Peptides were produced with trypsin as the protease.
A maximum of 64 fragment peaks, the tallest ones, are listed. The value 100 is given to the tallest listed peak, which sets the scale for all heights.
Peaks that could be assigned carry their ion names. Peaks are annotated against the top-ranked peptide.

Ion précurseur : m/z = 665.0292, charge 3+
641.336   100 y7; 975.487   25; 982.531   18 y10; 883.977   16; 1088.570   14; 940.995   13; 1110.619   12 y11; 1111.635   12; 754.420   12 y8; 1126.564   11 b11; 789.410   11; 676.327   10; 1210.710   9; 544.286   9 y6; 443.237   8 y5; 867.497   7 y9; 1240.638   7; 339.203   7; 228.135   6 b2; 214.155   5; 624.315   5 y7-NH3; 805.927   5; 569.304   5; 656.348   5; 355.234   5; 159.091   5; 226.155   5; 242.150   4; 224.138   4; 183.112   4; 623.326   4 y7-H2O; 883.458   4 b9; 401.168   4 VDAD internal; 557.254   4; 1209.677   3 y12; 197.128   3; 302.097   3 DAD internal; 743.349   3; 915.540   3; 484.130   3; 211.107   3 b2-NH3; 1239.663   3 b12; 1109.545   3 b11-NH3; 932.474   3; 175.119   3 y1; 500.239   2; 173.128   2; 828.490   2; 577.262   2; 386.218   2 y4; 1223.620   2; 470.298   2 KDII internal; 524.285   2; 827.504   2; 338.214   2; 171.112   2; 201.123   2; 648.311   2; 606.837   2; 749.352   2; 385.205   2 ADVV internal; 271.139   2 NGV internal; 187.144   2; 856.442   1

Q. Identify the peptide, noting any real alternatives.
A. INGVDADVVKDIIPTGPGGR (99%)